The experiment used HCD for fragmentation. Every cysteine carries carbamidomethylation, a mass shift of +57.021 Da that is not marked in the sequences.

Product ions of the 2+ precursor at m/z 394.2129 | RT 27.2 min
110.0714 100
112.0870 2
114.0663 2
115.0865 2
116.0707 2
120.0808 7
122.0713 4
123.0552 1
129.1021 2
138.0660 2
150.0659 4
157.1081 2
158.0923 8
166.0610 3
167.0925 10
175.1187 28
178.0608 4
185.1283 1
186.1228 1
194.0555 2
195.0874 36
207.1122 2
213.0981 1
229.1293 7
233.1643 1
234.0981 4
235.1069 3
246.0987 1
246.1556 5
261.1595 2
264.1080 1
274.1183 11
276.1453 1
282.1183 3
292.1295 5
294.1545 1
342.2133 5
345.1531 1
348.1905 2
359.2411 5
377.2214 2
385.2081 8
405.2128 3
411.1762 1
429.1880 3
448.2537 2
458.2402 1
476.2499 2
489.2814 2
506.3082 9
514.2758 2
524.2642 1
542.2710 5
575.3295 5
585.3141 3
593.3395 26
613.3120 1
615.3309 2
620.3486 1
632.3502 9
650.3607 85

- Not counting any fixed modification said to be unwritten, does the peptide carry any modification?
  No modifications to list.

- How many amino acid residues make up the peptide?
  It contains 7 residues.

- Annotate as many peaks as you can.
  110.0714: imm(H); 112.0870: imm(R-NH3); 120.0808: imm(F); 157.1081: y1-H2O; 158.0923: y1-NH3; 167.0925: a2; 175.1187: y1; 185.1283: internal LA; 195.0874: b2; 207.1122: internal SF-CO; 229.1293: y2-NH3; 233.1643: internal FL-CO; 235.1069: internal SF; 246.1556: y2; 261.1595: internal FL; 264.1080: b3-H2O; 274.1183: internal GSF-H2O; 282.1183: b3; 292.1295: internal GSF; 342.2133: y3-NH3; 348.1905: internal SFL; 359.2411: y3; 385.2081: precursor-H2O^2; 405.2128: internal GSFL; 411.1762: b4-H2O; 429.1880: b4; 489.2814: y4-NH3; 506.3082: y4; 514.2758: a5; 524.2642: b5-H2O; 542.2710: b5; 575.3295: y5-H2O; 585.3141: a6; 593.3395: y5; 613.3120: b6; 632.3502: y6-H2O; 650.3607: y6

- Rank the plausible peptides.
  HGSFLAR
ID confidence: secure

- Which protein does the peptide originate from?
  Tyrosine-protein phosphatase non-receptor type 6 (PTPN6, P29350), residues 24 to 30.

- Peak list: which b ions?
  b2, b3, b4, b5 and b6.

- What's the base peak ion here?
  m/z 110.0714 is assigned as imm(H), that is, the immonium ion of histidine.